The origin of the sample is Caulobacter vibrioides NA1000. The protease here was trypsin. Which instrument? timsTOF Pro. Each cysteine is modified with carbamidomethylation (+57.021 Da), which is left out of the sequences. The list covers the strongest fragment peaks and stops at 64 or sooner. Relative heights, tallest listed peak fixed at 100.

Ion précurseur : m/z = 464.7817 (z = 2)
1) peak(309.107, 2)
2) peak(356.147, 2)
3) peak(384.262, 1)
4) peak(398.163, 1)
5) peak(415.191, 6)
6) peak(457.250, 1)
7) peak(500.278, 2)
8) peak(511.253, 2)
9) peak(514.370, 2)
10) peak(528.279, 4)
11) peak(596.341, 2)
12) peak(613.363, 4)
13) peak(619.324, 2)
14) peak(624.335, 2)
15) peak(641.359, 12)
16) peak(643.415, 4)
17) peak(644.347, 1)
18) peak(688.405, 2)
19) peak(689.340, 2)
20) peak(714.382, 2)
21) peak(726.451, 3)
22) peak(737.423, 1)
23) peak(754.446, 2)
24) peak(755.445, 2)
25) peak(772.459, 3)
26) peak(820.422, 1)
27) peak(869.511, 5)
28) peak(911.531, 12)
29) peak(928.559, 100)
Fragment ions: 928.559 [p]; 641.359 [b5]; 415.191 [b3]; 528.279 [b4]; 613.363 [a5]; 643.415 [y5]; 726.451 [a6]; 772.459 [y6]; 754.446 [b6]; 624.335 [b5-NH3]; 511.253 [b4-NH3]; 514.370 [y4]; 398.163 [b3-NH3]; 384.262 [y3-NH3]; 737.423 [b6-NH3]
Hits:
#1 REELLLR - very high
Chemical formula: C40H73N13O12 | Monoisotopic mass: 927.5502 Da | Share of listed intensity explained: 80% | Bonds covered: 6 of 6 | Protein match: Zinc dependent phospholipase C/S1-P1 nuclease-family protein (CCNA_01183, A0A0H3C6P5) | Position in protein: 173-179 | Taxon: Caulobacter vibrioides | Observed mass: 927.549 Da